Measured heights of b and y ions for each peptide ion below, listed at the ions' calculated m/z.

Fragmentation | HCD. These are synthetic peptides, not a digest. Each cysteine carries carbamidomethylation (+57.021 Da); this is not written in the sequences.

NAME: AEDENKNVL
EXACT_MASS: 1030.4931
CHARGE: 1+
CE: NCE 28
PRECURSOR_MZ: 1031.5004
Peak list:
pico 473.308 intens. 24 [y4],
pico 687.294 intens. 34 [b6],
pico 801.337 intens. 67 [b7],
pico 900.406 intens. 100 [b8]

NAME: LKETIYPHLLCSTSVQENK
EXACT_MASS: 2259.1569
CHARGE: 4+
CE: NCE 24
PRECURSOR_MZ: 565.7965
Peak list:
pico 147.113 intens. 8 [y1],
pico 242.186 intens. 11 [b2],
pico 259.632 intens. 6 [y4 2+],
pico 261.156 intens. 14 [y2],
pico 309.166 intens. 14 [y5 2+],
pico 352.682 intens. 11 [y6 2+],
pico 371.229 intens. 2 [b3],
pico 390.198 intens. 16 [y3],
pico 403.206 intens. 6 [y7 2+],
pico 456.916 intens. 5 [b11 3+],
pico 472.277 intens. 3 [b4],
pico 491.771 intens. 3 [b8 2+],
pico 518.257 intens. 81 [y4],
pico 585.361 intens. 10 [b5],
pico 604.856 intens. 23 [b10 2+],
pico 617.325 intens. 43 [y5],
pico 630.652 intens. 4 [y16 3+],
pico 684.871 intens. 36 [b11 2+],
pico 704.357 intens. 100 [y6],
pico 705.358 intens. 39 [b18 3+],
pico 716.365 intens. 20 [y18 3+],
pico 728.387 intens. 26 [b12 2+],
pico 748.424 intens. 8 [b6],
pico 756.877 intens. 8 [y13 2+],
pico 778.911 intens. 14 [b13 2+],
pico 805.405 intens. 14 [y7],
pico 822.427 intens. 24 [b14 2+],
pico 845.477 intens. 18 [b7],
pico 871.961 intens. 5 [b15 2+]

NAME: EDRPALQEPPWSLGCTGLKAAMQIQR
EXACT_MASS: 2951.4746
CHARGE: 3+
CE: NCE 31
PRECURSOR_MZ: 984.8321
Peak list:
pico 175.119 intens. 15 [y1],
pico 303.178 intens. 5 [y2],
pico 401.178 intens. 25 [b3],
pico 416.262 intens. 6 [y3],
pico 470.230 intens. 14 [b8 2+],
pico 473.269 intens. 13 [y8 2+],
pico 518.757 intens. 12 [b9 2+],
pico 544.320 intens. 8 [y4],
pico 558.321 intens. 7 [y10 2+],
pico 567.283 intens. 10 [b10 2+],
pico 608.845 intens. 11 [y11 2+],
pico 660.323 intens. 9 [b11 2+],
pico 675.361 intens. 13 [y5],
pico 688.860 intens. 9 [y12 2+],
pico 703.839 intens. 12 [b12 2+],
pico 717.371 intens. 21 [y13 2+],
pico 746.398 intens. 34 [y6],
pico 773.913 intens. 7 [y14 2+],
pico 788.891 intens. 9 [b14 2+],
pico 810.410 intens. 20 [b7],
pico 817.429 intens. 73 [y15 2+],
pico 817.435 intens. 73 [y7],
pico 939.453 intens. 100 [b8],
pico 945.530 intens. 35 [y8],
pico 947.941 intens. 7 [b17 2+],
pico 958.995 intens. 5 [y17 2+],
pico 1004.483 intens. 7 [b18 2+],
pico 1007.522 intens. 69 [y18 2+],
pico 1036.506 intens. 10 [b9],
pico 1058.614 intens. 5 [y9],
pico 1104.049 intens. 11 [b20 2+],
pico 1115.635 intens. 26 [y10],
pico 1216.683 intens. 20 [y11],
pico 1276.659 intens. 10 [y23 2+],
pico 1319.638 intens. 12 [b11],
pico 1376.714 intens. 11 [y12],
pico 1406.670 intens. 13 [b12],
pico 1433.735 intens. 31 [y13],
pico 1633.851 intens. 8 [y15]

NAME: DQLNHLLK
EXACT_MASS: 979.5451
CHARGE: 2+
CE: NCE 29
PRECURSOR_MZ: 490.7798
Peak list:
pico 147.113 intens. 100 [y1],
pico 244.093 intens. 52 [b2],
pico 260.197 intens. 27 [y2],
pico 357.177 intens. 4 [b3],
pico 373.281 intens. 4 [y3],
pico 433.266 intens. 12 [y7 2+],
pico 510.340 intens. 7 [y4],
pico 608.279 intens. 6 [b5],
pico 624.383 intens. 26 [y5],
pico 721.363 intens. 20 [b6],
pico 737.467 intens. 48 [y6],
pico 834.447 intens. 14 [b7]

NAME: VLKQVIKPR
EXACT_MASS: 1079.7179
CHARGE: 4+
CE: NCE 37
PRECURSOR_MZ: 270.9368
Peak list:
pico 136.589 intens. 4 [y2 2+],
pico 175.119 intens. 80 [y1],
pico 272.172 intens. 100 [y2],
pico 400.267 intens. 37 [y3],
pico 513.351 intens. 41 [y4],
pico 612.419 intens. 38 [y5],
pico 740.478 intens. 17 [y6]

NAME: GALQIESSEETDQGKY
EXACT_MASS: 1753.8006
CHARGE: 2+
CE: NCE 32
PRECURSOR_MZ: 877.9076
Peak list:
pico 129.066 intens. 4 [b2],
pico 182.081 intens. 2 [y1],
pico 242.150 intens. 100 [b3],
pico 310.176 intens. 7 [y2],
pico 367.198 intens. 17 [y3],
pico 370.208 intens. 33 [b4],
pico 483.293 intens. 9 [b5],
pico 495.256 intens. 19 [y4],
pico 610.283 intens. 13 [y5],
pico 612.335 intens. 3 [b6],
pico 693.307 intens. 1 [y12 2+],
pico 699.367 intens. 2 [b7],
pico 711.331 intens. 17 [y6],
pico 840.373 intens. 11 [y7],
pico 969.416 intens. 8 [y8],
pico 1056.448 intens. 12 [y9],
pico 1143.480 intens. 32 [y10],
pico 1260.559 intens. 1 [b12],
pico 1272.523 intens. 40 [y11],
pico 1385.607 intens. 26 [y12],
pico 1513.665 intens. 3 [y13]

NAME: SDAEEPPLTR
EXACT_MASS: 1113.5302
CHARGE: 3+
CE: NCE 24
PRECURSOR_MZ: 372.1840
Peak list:
pico 175.119 intens. 5 [y1],
pico 203.066 intens. 23 [b2],
pico 243.655 intens. 16 [y4 2+],
pico 274.103 intens. 20 [b3],
pico 276.167 intens. 8 [y2],
pico 292.182 intens. 58 [y5 2+],
pico 389.251 intens. 26 [y3],
pico 403.146 intens. 25 [b4],
pico 486.303 intens. 100 [y4],
pico 532.189 intens. 19 [b5],
pico 583.356 intens. 25 [y5],
pico 629.241 intens. 5 [b6],
pico 712.399 intens. 5 [y6],
pico 841.441 intens. 1 [y7]

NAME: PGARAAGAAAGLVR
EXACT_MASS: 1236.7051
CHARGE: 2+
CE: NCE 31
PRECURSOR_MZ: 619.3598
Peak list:
pico 175.119 intens. 100 [y1],
pico 226.119 intens. 10 [b3],
pico 362.198 intens. 12 [b9 2+],
pico 382.220 intens. 13 [b4],
pico 426.228 intens. 32 [b11 2+],
pico 482.770 intens. 14 [b12 2+],
pico 714.426 intens. 23 [y8],
pico 723.390 intens. 9 [b9],
pico 785.463 intens. 11 [y9],
pico 851.448 intens. 32 [b11],
pico 856.500 intens. 32 [y10],
pico 964.532 intens. 31 [b12],
pico 1063.601 intens. 43 [b13]

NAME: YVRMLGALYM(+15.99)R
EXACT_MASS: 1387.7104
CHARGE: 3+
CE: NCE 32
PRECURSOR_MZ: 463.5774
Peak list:
pico 175.119 intens. 21 [y1],
pico 210.124 intens. 10 [b3 2+],
pico 243.112 intens. 6 [y3 2+],
pico 263.139 intens. 4 [b2],
pico 275.644 intens. 4 [b4 2+],
pico 299.655 intens. 12 [y4 2+],
pico 322.154 intens. 25 [y2],
pico 335.173 intens. 1 [y5 2+],
pico 360.697 intens. 1 [b6 2+],
pico 396.215 intens. 1 [b7 2+],
pico 419.240 intens. 35 [b3],
pico 485.218 intens. 100 [y3],
pico 550.281 intens. 19 [b4],
pico 563.797 intens. 18 [y9 2+],
pico 598.302 intens. 33 [y4],
pico 613.331 intens. 17 [y10 2+],
pico 663.365 intens. 20 [b5],
pico 669.339 intens. 9 [y5],
pico 720.386 intens. 63 [b6],
pico 726.360 intens. 21 [y6],
pico 791.423 intens. 89 [b7],
pico 839.444 intens. 1 [y7],
pico 904.507 intens. 9 [b8],
pico 970.485 intens. 1 [y8]